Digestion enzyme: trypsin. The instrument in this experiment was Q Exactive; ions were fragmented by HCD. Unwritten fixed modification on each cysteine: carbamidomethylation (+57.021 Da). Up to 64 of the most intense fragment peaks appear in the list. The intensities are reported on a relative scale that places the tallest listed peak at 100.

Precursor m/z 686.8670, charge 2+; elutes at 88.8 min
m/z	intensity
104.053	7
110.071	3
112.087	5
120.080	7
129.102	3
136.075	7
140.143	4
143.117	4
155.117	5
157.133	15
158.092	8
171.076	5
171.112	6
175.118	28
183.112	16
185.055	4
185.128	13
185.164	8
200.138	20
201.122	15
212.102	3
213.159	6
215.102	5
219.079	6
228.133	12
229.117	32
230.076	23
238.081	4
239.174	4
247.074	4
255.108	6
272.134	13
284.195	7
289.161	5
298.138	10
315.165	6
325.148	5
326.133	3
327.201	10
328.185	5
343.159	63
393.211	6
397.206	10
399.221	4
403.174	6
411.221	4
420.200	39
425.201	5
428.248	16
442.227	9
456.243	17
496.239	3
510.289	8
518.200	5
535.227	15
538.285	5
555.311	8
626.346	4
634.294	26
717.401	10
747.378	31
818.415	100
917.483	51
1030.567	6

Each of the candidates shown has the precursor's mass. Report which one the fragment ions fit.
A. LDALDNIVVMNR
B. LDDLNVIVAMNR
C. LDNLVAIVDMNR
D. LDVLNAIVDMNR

Option C: LDNLVAIVDMNR.

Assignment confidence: 0.99
Labelled peaks: 104.05 (M immonium), 112.09 (R-NH3 immonium), 143.12 (internal-VA-CO), 157.13 (internal-AI-CO), 158.09 (y1-NH3), 171.11 (internal-VA), 175.12 (y1), 185.13 (internal-AI), 185.16 (internal-LV-CO), 200.14 (internal-NL-CO), 201.12 (a2), 213.16 (internal-LV), 215.10 (internal-VD), 219.08 (internal-DM-CO), 228.13 (internal-NL), 229.12 (b2), 230.08 (internal-DN), 247.07 (internal-DM), 272.13 (y2-NH3), 284.20 (internal-LVA), 289.16 (y2), 315.17 (a3), 325.15 (b3-H2O), 326.13 (b3-NH3), 327.20 (internal-NLV), 328.19 (internal-IVD), 343.16 (b3), 399.22 (internal-AIVD), 403.17 (y3-NH3), 420.20 (y3), 428.25 (a4), 442.23 (internal-DNLV), 456.24 (b4), 518.20 (y4-NH3), 535.23 (y4), 538.29 (b5-NH3), 555.31 (b5), 626.35 (b6), 634.29 (y5), 747.38 (y6), 818.42 (y7), 917.48 (y8), 1030.57 (y9)